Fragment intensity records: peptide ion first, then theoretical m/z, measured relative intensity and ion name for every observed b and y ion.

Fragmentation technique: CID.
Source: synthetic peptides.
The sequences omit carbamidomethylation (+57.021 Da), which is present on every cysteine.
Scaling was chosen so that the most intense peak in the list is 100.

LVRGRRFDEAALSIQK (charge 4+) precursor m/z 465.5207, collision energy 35
138.089 1 y2^2+
147.113 2 y1
185.134 1 b3^2+
194.631 1 y3^2+
194.799 1 b5^3+
213.160 1 b2
238.147 1 y4^2+
275.171 2 y2
291.695 1 b5^2+
294.689 1 y5^2+
295.856 1 b7^3+
330.208 1 y6^2+
334.198 100 b8^3+
369.261 1 b3
369.746 2 b6^2+
377.212 14 b9^3+
388.255 2 y3
400.891 9 b10^3+
426.282 1 b4
426.566 1 y11^3+
430.248 1 y8^2+
475.287 7 y4
478.600 1 y12^3+
487.761 1 y9^2+
491.276 45 b13^3+
497.607 1 y13^3+
500.794 5 b8^2+
528.970 8 b14^3+
549.641 1 y14^3+
561.295 1 y10^2+
565.315 1 b9^2+
571.657 21 b15^3+
582.383 1 b5
582.664 1 y15^3+
588.372 4 y5
600.833 3 b10^2+
636.352 8 b11^2+
639.346 1 y11^2+
659.409 2 y6
692.894 7 b12^2+
717.397 1 y12^2+
730.446 3 y7
736.410 9 b13^2+
738.485 1 b6
792.952 12 b14^2+
859.488 10 y8
873.492 1 y15^2+
974.515 1 y9
1000.580 1 b8
1121.584 1 y10

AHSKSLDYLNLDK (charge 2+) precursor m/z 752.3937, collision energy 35
209.103 1 b2
262.140 8 y2
296.135 14 b3
370.190 1 b7^2+
375.224 9 y3
383.211 1 y6^2+
424.230 8 b4
451.722 1 b8^2+
489.267 20 y4
497.266 1 y8^2+
508.264 2 b9^2+
511.262 6 b5
565.285 6 b10^2+
602.351 16 y5
604.830 5 y10^2+
621.828 7 b11^2+
624.346 13 b6
648.346 26 y11^2+
679.341 34 b12^2+
716.875 19 y12^2+
739.373 72 b7
765.414 91 y6
880.441 28 y7
902.437 13 b8
993.525 28 y8
1015.521 22 b9
1080.557 84 y9
1129.564 13 b10
1208.652 55 y10
1242.648 15 b11
1295.684 100 y11
1357.675 20 b12
1432.743 1 y12

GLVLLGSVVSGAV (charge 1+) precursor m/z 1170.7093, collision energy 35
383.265 2 b4
432.245 1 y5
496.349 5 b5
553.371 4 b6
618.346 1 y7
675.367 11 y8
739.471 11 b8
788.451 9 y9
838.540 25 b9
901.535 12 y10
925.572 18 b10
982.593 18 b11
1000.604 4 y11
1053.630 100 b12
1113.688 1 y12

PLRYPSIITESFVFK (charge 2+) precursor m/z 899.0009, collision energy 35
294.181 30 y2
367.245 23 b3
393.250 20 y3
414.242 3 b7^2+
429.224 2 y7^2+
470.784 5 b8^2+
521.308 8 b9^2+
530.309 13 b4
540.318 11 y4
542.308 5 y9^2+
585.824 14 y10^2+
585.830 14 b10^2+
627.350 43 y5
627.361 43 b5
629.346 25 b11^2+
634.350 3 y11^2+
702.880 28 b12^2+
714.393 12 b6
715.882 6 y12^2+
752.414 32 b13^2+
756.393 16 y6
793.932 12 y13^2+
825.948 17 b14^2+
827.477 41 b7
850.475 13 y14^2+
857.440 51 y7
940.561 68 b8
970.524 13 y8
1041.609 18 b9
1083.609 8 y9
1170.641 72 y10
1170.652 72 b10
1257.684 18 b11
1267.693 38 y11
1404.752 47 b12
1430.757 20 y12
1503.821 100 b13
1586.858 1 y13
1650.889 26 b14

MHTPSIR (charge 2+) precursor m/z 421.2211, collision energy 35
175.119 2 y1
234.107 1 b4^2+
269.107 83 b2
287.171 1 y5^2+
288.203 1 y2
334.165 1 b6^2+
355.701 19 y6^2+
370.154 28 b3
375.235 1 y3
467.207 1 b4
472.288 51 y4
554.239 1 b5
573.336 100 y5
667.323 2 b6
710.394 9 y6

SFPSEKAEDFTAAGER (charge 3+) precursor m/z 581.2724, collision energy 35
175.119 1 y1
216.614 1 y4^2+
235.108 6 b2
252.132 1 y5^2+
302.656 1 y6^2+
304.162 1 y2
332.160 1 b3
361.183 7 y3
374.187 1 b7^2+
376.190 1 y7^2+
419.193 1 b4
432.220 7 y4
438.709 1 b8^2+
496.222 2 b9^2+
503.257 100 y5
533.744 1 y10^2+
548.235 1 b5
569.756 6 b10^2+
597.791 1 y11^2+
604.305 4 y6
620.280 7 b11^2+
655.799 7 b12^2+
662.312 1 y12^2+
676.330 1 b6
691.317 12 b13^2+
705.828 1 y13^2+
719.828 1 b14^2+
747.367 1 b7
751.373 1 y7
754.355 75 y14^2+
784.349 1 b15^2+
866.400 1 y8
876.410 1 b8
991.437 1 b9
995.443 1 y9
1066.480 1 y10
1138.505 1 b10
1239.553 1 b11
1310.590 1 b12

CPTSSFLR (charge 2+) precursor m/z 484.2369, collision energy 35
175.119 23 y1
258.091 40 b2
288.203 17 y2
305.171 1 y5^2+
355.695 8 y6^2+
359.138 26 b3
404.222 45 y7^2+
435.271 37 y3
446.170 13 b4
522.303 72 y4
533.202 5 b5
609.336 71 y5
680.271 3 b6
710.383 100 y6
793.355 11 b7
807.436 18 y7

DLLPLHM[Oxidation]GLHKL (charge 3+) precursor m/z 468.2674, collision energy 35
132.102 1 y1
199.132 1 y3^2+
229.118 28 b2
260.197 1 y2
342.202 11 b3
345.203 1 b6^2+
357.702 1 y6^2+
397.256 1 y3
426.231 2 y7^2+
439.255 1 b4
447.231 1 b8^2+
482.773 1 y8^2+
503.773 1 b9^2+
510.340 1 y4
531.300 100 y9^2+
552.339 1 b5
567.361 1 y5
587.842 63 y10^2+
636.350 1 b11^2+
644.384 1 y11^2+
689.398 1 b6
714.397 1 y6
851.456 1 y7
893.455 1 b8
964.540 1 y8

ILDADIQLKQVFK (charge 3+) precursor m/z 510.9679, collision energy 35
147.113 1 y1
147.594 1 y2^2+
197.128 1 y3^2+
227.175 12 b2
261.158 1 y4^2+
294.181 1 y2
325.205 1 y5^2+
342.202 2 b3
393.250 1 y3
413.239 1 b4
445.777 1 y7^2+
502.319 5 y8^2+
521.308 1 y4
528.266 1 b5
559.832 2 y9^2+
569.827 1 b10^2+
595.351 9 y10^2+
619.361 1 b11^2+
641.350 1 b6
649.403 1 y5
652.864 100 y11^2+
709.406 34 y12^2+
762.487 1 y6
769.409 1 b7
882.493 1 b8
890.546 1 y7
1003.630 1 y8
1138.647 1 b10

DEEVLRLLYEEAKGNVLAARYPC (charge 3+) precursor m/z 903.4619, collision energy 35
276.101 5 y2
298.136 2 y4^2+
369.174 2 y6^2+
374.119 3 b3
428.232 2 b7^2+
439.165 5 y3
473.188 3 b4
475.250 2 y8^2+
532.271 3 y9^2+
566.306 4 b9^2+
586.272 3 b5
595.266 14 y4
624.830 11 y11^2+
660.348 27 y12^2+
666.303 25 y5
695.348 6 b11^2+
724.869 15 y13^2+
730.867 8 b12^2+
737.340 49 y6
742.373 9 b6
789.391 21 y14^2+
794.914 11 b13^2+
823.425 22 b14^2+
850.424 100 y7
855.457 24 b7
880.447 55 b15^2+
927.464 8 y16^2+
949.492 25 y8
968.541 37 b8
986.523 16 b17^2+
1057.560 12 b19^2+
1062.057 10 y18^2+
1063.535 35 y9
1118.599 11 y19^2+
1120.557 72 y10
1131.604 28 b9
1135.611 22 b20^2+
1217.142 26 b21^2+
1232.655 8 y21^2+
1248.652 13 y11
1260.647 27 b10
1265.669 15 b22^2+
1297.176 4 y22^2+
1319.689 3 y12
1389.690 22 b11
1448.731 2 y13
1460.727 24 b12
1577.774 1 y14
1588.822 4 b13
1645.843 1 b14
1858.954 1 b16

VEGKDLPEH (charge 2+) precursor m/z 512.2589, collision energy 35
156.077 17 y1
229.118 15 b2
248.132 1 y4^2+
265.134 1 b5^2+
285.119 3 y2
286.140 3 b3
305.645 1 y5^2+
369.693 3 y6^2+
370.203 3 b7^2+
382.172 36 y3
398.203 100 y7^2+
414.235 8 b4
434.724 1 b8^2+
462.725 26 y8^2+
495.256 35 y4
529.262 15 b5
610.283 27 y5
642.346 26 b6
738.378 3 y6
739.398 4 b7
795.400 63 y7
868.441 36 b8
924.442 4 y8

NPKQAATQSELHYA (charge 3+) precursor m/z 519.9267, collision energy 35
212.103 8 b2
234.632 1 b4^2+
252.134 3 y4^2+
253.118 13 y2
270.150 3 b5^2+
305.669 10 b6^2+
316.656 4 y5^2+
340.198 7 b3
356.193 32 b7^2+
360.172 11 y6^2+
390.177 16 y3
420.222 65 b8^2+
424.201 36 y7^2+
468.257 18 b4
503.261 83 y4
528.259 15 b10^2+
539.294 9 b5
545.762 3 y10^2+
584.801 15 b11^2+
610.331 45 b6
632.304 36 y5
653.331 37 b12^2+
673.839 7 y12^2+
711.378 25 b7
719.336 100 y6
722.365 9 y13^2+
734.863 42 b13^2+
839.437 8 b8
847.394 17 y7
926.469 2 b9
948.442 11 y8
1019.479 1 y9
1055.512 1 b10

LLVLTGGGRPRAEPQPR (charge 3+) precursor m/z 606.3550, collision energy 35
175.119 2 y1
227.175 25 b2
249.145 2 y4^2+
272.172 4 y2
326.244 14 b3
349.185 1 y6^2+
400.230 4 y3
427.236 5 y7^2+
434.274 2 b9^2+
439.328 2 b4
475.762 28 y8^2+
482.801 4 b10^2+
497.283 61 y4
540.376 10 b5
560.851 10 b11^2+
582.323 14 y10^2+
597.397 100 b6
626.326 5 y5
639.345 39 y12^2+
654.419 3 b7
660.891 93 b13^2+
689.869 67 y13^2+
697.363 11 y6
709.417 8 b14^2+
746.411 67 y14^2+
773.447 34 b15^2+
795.945 82 y15^2+
821.973 11 b16^2+
852.487 18 y16^2+
853.464 7 y7
867.541 10 b9
950.517 13 y8
964.594 1 b10
1106.618 1 y9
1120.695 1 b11
1220.661 1 y11
1277.682 1 y12

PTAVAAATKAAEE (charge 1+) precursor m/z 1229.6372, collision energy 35
348.140 1 y3
369.213 2 b4
419.177 1 y4
440.250 4 b5
511.287 11 b6
547.272 6 y5
582.325 15 b7
648.320 12 y6
683.372 12 b8
719.357 8 y7
790.394 7 y8
811.467 20 b9
861.431 8 y9
882.504 51 b10
953.541 68 b11
960.500 4 y10
1031.537 4 y11
1082.584 100 b12
1132.584 1 y12